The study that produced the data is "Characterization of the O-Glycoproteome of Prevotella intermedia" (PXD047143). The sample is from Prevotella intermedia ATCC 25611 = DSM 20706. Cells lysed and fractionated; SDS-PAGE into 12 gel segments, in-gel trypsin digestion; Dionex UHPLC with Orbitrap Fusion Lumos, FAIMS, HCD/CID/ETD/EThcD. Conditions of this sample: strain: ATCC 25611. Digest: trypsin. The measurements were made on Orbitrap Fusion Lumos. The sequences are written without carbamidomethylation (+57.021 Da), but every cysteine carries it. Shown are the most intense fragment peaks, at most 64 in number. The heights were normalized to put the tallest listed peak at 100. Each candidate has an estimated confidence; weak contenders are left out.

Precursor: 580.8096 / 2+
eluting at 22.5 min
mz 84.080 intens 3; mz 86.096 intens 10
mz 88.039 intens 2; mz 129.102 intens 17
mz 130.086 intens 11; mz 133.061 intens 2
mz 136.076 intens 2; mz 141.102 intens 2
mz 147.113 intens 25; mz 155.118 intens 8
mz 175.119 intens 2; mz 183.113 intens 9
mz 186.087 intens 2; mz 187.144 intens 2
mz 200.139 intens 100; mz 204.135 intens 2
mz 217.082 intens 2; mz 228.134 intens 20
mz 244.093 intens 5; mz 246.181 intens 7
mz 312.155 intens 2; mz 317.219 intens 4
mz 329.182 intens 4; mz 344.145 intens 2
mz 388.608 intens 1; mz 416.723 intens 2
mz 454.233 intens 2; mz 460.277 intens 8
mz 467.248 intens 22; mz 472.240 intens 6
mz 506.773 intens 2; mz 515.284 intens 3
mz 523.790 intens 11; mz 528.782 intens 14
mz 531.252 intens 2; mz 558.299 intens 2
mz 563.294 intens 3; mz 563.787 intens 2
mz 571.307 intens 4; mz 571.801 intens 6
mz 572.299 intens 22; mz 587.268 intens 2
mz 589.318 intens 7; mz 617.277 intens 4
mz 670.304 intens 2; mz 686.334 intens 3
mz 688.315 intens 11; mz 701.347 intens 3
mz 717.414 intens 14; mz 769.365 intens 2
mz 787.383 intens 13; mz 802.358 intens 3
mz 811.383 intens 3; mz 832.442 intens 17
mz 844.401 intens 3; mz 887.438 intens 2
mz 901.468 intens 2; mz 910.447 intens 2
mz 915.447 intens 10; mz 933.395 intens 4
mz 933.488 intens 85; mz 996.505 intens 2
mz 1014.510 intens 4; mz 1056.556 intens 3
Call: NITDKEE[+14.0157]AVK
Assignment confidence: very likely
Modifications: methylation on E7
Molecular formula: C49H85N13O19
Monoisotopic mass: 1159.6085 Da
Intensity explained: 78%
Bond coverage: 9 of 9
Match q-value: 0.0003
Protein match: Small ribosomal subunit protein bS20 (rpsT, A0A0H5AZB0)
Location: 37-46
Taxon: Prevotella intermedia
Precursor neutral mass: 1159.605 Da
Residues whose order the peaks leave open: none
Assigned peaks:
mz 84.080 intens 3 [imm K-NH3]; mz 86.096 intens 10 [imm L/I]
mz 88.039 intens 2 [imm D]; mz 129.102 intens 17 [y1-H2O]
mz 130.086 intens 11 [y1-NH3]; mz 133.061 intens 2 [?]
mz 136.076 intens 2 [?]; mz 141.102 intens 2 [?]
mz 147.113 intens 25 [y1]; mz 155.118 intens 8 [?]
mz 175.119 intens 2 [?]; mz 183.113 intens 9 [?]
mz 186.087 intens 2 [?]; mz 187.144 intens 2 [?]
mz 200.139 intens 100 [a2]; mz 204.135 intens 2 [?]
mz 217.082 intens 2 [int(TD)]; mz 228.134 intens 20 [b2]
mz 244.093 intens 5 [?]; mz 246.181 intens 7 [y2]
mz 312.155 intens 2 [b3-NH3]; mz 317.219 intens 4 [y3]
mz 329.182 intens 4 [b3]; mz 344.145 intens 2 [int(EE[+14.0157]A)]
mz 388.608 intens 1 [?]; mz 416.723 intens 2 [y7++]
mz 454.233 intens 2 [?]; mz 460.277 intens 8 [y4]
mz 467.248 intens 22 [y8++]; mz 472.240 intens 6 [int(KEE[+14.0157]A)]
mz 506.773 intens 2 [?]; mz 515.284 intens 3 [?]
mz 523.790 intens 11 [y9++]; mz 528.782 intens 14 [?]
mz 531.252 intens 2 [?]; mz 558.299 intens 2 [?]
mz 563.294 intens 3 [?]; mz 563.787 intens 2 [?]
mz 571.307 intens 4 [y5-H2O]; mz 571.801 intens 6 [precursor-H2O++]
mz 572.299 intens 22 [b5]; mz 587.268 intens 2 [?]
mz 589.318 intens 7 [y5]; mz 617.277 intens 4 [?]
mz 670.304 intens 2 [?]; mz 686.334 intens 3 [?]
mz 688.315 intens 11 [?]; mz 701.347 intens 3 [b6]
mz 717.414 intens 14 [y6]; mz 769.365 intens 2 [?]
mz 787.383 intens 13 [?]; mz 802.358 intens 3 [?]
mz 811.383 intens 3 [?]; mz 832.442 intens 17 [y7]
mz 844.401 intens 3 [b7]; mz 887.438 intens 2 [?]
mz 901.468 intens 2 [?]; mz 910.447 intens 2 [?]
mz 915.447 intens 10 [b8]; mz 933.395 intens 4 [?]
mz 933.488 intens 85 [y8]; mz 996.505 intens 2 [b9-H2O]
mz 1014.510 intens 4 [b9]; mz 1056.556 intens 3 [?]